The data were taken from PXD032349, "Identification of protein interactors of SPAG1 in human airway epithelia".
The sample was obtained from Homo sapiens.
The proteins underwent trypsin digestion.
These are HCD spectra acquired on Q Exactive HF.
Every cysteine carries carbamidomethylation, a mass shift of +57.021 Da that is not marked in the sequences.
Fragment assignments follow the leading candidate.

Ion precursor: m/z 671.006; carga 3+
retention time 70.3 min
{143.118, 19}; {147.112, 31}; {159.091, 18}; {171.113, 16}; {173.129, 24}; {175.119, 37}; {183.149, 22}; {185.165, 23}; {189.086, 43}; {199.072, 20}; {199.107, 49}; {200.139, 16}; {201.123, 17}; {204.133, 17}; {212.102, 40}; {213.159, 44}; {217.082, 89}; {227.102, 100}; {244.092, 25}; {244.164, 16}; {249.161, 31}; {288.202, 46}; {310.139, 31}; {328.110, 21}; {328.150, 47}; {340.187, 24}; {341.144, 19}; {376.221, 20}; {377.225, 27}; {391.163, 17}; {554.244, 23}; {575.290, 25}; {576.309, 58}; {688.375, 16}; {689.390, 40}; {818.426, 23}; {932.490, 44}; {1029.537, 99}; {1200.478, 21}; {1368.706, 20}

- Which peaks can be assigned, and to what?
  y1 +R 175.119, y2 +I 288.202, y5 +SSN 576.309, y6 +L 689.390, y7 +E 818.426, y8 +N 932.490, y9 +P 1029.537, y12 +PEI 1368.706, b2 +SE 217.082, b2-H2O 199.072, a2 189.086, int PET-H2O 310.139, int PET 328.150, int PEI 340.187, int PNE 341.144, int PETPE 554.244

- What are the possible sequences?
  #1 SEVPETPEIPNELSSNIR, almost certain

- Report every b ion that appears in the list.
  b2.

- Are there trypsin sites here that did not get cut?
  The peptide contains none.